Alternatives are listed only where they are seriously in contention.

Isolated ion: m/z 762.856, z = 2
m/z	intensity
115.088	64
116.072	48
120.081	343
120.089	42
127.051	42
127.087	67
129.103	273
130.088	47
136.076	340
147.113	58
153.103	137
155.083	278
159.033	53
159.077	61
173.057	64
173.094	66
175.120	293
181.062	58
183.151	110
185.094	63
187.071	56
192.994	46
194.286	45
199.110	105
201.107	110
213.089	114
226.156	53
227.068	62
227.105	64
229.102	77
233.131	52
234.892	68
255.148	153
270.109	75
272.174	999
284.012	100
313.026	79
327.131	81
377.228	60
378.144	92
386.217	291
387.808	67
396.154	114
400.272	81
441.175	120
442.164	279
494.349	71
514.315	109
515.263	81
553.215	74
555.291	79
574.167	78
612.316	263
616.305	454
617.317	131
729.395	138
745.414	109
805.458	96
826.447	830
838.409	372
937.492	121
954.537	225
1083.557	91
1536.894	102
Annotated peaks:
  127.09 a2
  155.08 b2
  173.06 GN[+0.9840] internal
  175.12 y1
  255.15 y2-NH3
  270.11 b3
  272.17 y2
  327.13 b4
  386.22 y3
  442.16 b5
  515.26 y4
  616.31 y5
  729.40 y6
  826.45 y7
  937.49 y8-NH3
  1083.56 y9
Best match: PGN[+0.9840]GDEQPLTENPR (confidence 99%)
PTMs: deamidation on N3; Intensity explained: 46%; From protein: Pro-opiomelanocortin (POMC, P01189); Position in protein: 62-75; Organism: Homo sapiens; Observed mass: 1523.697 Da; Residues the ladder does not order: P1-G2, E6-Q7

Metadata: Sample source (organism): Homo sapiens. The data were collected using HCD fragmentation.